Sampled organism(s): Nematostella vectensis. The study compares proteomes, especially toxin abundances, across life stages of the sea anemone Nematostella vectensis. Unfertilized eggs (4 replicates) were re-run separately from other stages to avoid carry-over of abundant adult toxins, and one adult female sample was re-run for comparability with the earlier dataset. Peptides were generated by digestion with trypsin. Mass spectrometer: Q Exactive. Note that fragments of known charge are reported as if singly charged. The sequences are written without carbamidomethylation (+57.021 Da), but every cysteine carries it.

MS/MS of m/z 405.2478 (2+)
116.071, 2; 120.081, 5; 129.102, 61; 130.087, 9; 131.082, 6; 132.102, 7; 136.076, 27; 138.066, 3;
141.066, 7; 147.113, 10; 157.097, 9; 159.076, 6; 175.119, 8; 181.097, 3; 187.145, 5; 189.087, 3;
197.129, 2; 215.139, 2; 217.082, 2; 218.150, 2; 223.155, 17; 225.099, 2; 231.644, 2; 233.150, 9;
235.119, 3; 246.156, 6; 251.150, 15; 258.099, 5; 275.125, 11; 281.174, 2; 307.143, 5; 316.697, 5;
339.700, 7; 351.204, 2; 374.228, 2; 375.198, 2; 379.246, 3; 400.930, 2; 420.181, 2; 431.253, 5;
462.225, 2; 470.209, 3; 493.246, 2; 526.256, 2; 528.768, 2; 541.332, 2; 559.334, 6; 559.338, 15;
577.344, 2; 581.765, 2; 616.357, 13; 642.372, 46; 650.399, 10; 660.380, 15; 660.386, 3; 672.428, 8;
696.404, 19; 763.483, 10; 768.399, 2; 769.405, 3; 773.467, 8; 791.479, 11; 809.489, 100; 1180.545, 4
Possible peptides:
1. HIKPTTI	98%
Formula: C37H64N10O10; Explained intensity: 35%; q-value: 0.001; Measured neutral mass: 808.481 Da; Termini: one end was not made by the enzyme
Marked peaks:
m/z 132.102: y1
m/z 233.150: y2
m/z 431.253: y4
m/z 672.428: y6
m/z 251.150: b2
m/z 379.246: b3
m/z 577.344: b5
m/z 339.700: b6^2+
m/z 215.139: y2-18
m/z 541.332: y5-18
m/z 559.334: b5-18
m/z 660.380: b6-18
m/z 223.155: a2
m/z 809.489: precursor